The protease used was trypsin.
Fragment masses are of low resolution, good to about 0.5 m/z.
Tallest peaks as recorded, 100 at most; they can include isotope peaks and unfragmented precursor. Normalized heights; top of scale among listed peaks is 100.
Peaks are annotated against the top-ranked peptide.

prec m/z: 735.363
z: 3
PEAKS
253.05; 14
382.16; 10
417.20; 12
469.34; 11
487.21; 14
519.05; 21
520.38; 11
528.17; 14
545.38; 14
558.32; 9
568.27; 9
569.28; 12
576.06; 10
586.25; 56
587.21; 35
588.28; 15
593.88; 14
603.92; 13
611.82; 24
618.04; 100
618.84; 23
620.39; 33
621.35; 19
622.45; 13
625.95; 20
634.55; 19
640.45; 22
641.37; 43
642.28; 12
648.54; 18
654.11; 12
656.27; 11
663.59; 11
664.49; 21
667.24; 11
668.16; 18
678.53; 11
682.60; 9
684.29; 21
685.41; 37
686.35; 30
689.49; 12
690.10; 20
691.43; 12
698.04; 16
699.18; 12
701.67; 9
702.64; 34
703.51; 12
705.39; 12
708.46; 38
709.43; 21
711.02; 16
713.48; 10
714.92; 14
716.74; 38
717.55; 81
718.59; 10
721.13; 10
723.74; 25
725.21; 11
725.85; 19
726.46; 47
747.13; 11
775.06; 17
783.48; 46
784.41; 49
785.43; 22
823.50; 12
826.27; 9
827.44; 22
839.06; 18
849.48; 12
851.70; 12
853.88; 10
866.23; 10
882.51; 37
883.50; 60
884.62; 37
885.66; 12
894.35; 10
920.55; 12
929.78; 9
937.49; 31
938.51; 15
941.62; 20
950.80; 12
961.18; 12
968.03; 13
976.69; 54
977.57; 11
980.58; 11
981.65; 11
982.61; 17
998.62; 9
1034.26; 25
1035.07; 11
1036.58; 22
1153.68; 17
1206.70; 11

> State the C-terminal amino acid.
R, arginine.

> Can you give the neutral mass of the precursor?
The m/z less the proton mass (1.00728), all multiplied by 3, is 2203.067 Da.

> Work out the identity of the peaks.
417.20 (y4); 545.38 (y5); 708.46 (y6); 823.50 (y7); 937.49 (y8); 1036.58 (y9); 519.05 (y9^2+); 1206.70 (y11); 603.92 (y11^2+); 668.16 (y12^2+); 717.55 (y13^2+); 775.06 (y14^2+); 839.06 (y15^2+); 976.69 (y17^2+); 1034.26 (y18^2+); 253.05 (b2); 656.27 (b5); 634.55 (b11^2+); 620.39 (b16^3+); 382.16 (b3-18); 528.17 (b4 or b9^2+); 691.43 (b12^2+ or y6-17); 709.43 (y6 iso1); 938.51 (y8 iso1)

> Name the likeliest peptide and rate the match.
  HDFQKDVQGLVNDYKANGR: 99%

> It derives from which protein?
NAD-dependent epimerase/dehydratase domain-containing protein (CHLRE_10g440050v5, A8IIK4), residues 316 to 334 (shared; other genes: 1).

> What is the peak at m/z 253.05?
The peak at m/z 253.05 belongs to b2, i.e. the first 2 residues (HD), charge 1+.

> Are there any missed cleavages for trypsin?
2; cleavage was missed after K5 and K15.

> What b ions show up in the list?
b2, b5, b11 and b16.